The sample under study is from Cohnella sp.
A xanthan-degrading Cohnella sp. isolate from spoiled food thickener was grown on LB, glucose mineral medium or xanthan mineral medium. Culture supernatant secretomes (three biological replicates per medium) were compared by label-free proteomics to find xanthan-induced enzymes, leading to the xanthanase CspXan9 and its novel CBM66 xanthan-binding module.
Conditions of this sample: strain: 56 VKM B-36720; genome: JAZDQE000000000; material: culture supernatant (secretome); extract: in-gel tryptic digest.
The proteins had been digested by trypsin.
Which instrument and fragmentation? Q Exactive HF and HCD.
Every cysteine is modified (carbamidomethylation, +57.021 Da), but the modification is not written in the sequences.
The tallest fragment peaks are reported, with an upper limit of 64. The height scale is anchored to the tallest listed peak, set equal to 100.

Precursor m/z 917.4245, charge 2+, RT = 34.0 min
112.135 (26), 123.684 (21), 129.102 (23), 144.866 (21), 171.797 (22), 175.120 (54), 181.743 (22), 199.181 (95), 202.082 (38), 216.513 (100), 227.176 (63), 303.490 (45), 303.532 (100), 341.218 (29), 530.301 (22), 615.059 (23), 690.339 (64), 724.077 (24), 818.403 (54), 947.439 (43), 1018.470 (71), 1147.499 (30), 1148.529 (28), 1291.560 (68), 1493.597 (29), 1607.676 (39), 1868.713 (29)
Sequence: IINSDGSEAEQCGNAIR
P(correct): 0.99
Mods: only the fixed ones | Molecular formula: C72H120N24O30S | Error: +1.2 ppm | Matched intensity: 57% | Backbone bonds with an ion: 10 of 16 | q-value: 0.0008 | Residues the ladder does not order: S4-D5, G6-S7, G13-I16
Peak annotations: 175.12 (y1), 199.18 (a2), 202.08 (int NS), 227.18 (b2), 341.22 (b3), 530.30 (y5), 690.34 (y6), 818.40 (y7), 947.44 (y8), 1018.47 (y9), 1147.50 (y10), 1291.56 (y12), 1607.68 (y15)